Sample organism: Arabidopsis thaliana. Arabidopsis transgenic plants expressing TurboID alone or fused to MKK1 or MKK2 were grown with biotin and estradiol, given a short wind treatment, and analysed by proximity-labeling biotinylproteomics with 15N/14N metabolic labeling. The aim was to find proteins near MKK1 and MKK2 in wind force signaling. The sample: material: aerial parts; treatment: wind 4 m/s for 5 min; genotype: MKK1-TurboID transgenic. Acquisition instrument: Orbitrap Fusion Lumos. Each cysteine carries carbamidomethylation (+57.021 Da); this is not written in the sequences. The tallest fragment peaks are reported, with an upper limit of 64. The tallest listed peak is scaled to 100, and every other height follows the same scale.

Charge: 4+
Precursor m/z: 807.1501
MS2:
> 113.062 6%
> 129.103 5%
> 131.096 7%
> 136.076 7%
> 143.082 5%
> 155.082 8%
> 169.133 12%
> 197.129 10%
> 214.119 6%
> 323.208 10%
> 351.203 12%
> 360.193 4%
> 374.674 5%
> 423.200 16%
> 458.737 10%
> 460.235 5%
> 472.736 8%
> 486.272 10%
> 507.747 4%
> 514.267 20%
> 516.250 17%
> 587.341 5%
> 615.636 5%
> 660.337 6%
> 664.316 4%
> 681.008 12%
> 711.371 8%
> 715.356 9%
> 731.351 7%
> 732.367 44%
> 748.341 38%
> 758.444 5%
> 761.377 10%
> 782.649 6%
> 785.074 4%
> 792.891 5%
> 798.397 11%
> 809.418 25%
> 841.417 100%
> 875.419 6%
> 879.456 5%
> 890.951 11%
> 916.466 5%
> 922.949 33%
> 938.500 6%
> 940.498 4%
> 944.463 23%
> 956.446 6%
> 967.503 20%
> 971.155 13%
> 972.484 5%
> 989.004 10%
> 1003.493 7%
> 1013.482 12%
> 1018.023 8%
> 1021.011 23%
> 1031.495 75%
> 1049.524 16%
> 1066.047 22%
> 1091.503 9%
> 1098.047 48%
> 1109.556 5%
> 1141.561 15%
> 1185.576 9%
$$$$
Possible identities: none found